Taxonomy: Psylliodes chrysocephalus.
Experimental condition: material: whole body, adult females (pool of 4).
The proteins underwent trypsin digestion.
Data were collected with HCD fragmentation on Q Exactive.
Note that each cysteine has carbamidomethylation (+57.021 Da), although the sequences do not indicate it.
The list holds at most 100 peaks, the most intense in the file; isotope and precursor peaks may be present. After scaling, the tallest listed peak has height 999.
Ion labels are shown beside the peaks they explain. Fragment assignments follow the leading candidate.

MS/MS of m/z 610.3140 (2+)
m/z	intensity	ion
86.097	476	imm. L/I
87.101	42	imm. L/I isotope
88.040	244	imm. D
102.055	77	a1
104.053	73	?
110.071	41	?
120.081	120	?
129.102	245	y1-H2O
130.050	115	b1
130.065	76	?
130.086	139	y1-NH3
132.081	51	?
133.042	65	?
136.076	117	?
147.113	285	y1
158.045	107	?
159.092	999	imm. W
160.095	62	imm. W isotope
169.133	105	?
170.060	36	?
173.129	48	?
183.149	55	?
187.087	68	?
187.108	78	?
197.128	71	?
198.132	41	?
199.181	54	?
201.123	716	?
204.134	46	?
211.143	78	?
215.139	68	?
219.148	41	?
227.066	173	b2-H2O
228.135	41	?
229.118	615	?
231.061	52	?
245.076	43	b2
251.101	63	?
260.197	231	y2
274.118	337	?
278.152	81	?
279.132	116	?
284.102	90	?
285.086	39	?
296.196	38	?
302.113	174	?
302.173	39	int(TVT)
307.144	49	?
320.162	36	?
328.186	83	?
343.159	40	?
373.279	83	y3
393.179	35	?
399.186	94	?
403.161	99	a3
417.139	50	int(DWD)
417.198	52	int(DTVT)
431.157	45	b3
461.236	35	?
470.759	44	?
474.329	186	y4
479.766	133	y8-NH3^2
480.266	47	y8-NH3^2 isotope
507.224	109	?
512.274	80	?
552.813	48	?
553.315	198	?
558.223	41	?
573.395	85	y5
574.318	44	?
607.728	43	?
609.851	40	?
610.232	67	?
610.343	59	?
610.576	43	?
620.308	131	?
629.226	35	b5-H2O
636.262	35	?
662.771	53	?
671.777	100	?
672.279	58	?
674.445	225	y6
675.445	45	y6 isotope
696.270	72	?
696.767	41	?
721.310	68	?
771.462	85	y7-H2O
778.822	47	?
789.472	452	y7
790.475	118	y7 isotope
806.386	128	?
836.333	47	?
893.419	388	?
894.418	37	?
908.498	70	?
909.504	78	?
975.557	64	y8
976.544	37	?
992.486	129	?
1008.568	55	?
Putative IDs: {"[Acetyl]-SDWDTVTILK": 0.99}
Chemical formula: C55H86N12O19; Monoisotopic mass: 1218.6132 Da; Precursor error: +0.2 ppm; Matched intensity: 43%; Bond coverage: 9 of 9; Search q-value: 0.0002; Source protein: HTH cro/C1-type domain-containing protein (PSYICH_LOCUS8642, A0A9P0CUF9); Species: Psylliodes chrysocephalus; Neutral mass: 1218.613 Da
Apparently also in the isolation window: DLVSWINDMK (2+, m/z 610.80): b2 229.118, y2 278.152, b3 328.186, y3 393.179, y4 507.224, y5 620.308, y6 806.386, y7 893.419, y8 992.486